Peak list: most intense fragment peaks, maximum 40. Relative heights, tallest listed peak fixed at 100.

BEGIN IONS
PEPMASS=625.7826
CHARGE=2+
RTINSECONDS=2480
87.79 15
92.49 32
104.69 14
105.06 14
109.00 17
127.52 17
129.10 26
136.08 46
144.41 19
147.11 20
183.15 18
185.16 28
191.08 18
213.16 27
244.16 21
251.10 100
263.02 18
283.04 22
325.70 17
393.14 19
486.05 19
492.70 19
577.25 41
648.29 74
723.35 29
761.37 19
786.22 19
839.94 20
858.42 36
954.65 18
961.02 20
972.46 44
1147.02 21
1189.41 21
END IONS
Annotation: y(4) = 577.25; y(5) +A = 648.29; y(6) +L = 761.37; y(7) +P = 858.42; y(9) +GG = 972.46; b(4) = 393.14; a(2) = 251.10; Y immonium = 136.08
Ranked matches:
1. DYGGPLAC(+57.02)QNR 0.99
Elemental formula: C51H79N17O18S
Calculated mass: 1249.5510 Da
Precursor error: -0.3 ppm
Bond coverage: 5 of 10
Neutral mass: 1249.551 Da
Order taken from the database: D1-Y2, C8-R11

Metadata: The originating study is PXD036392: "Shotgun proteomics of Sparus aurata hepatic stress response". The sample originates from Sparus aurata. Experimental condition: material: liver; trial: net handling; time: 45 days. The peptides result from digestion with trypsin. These spectra were measured on Q Exactive.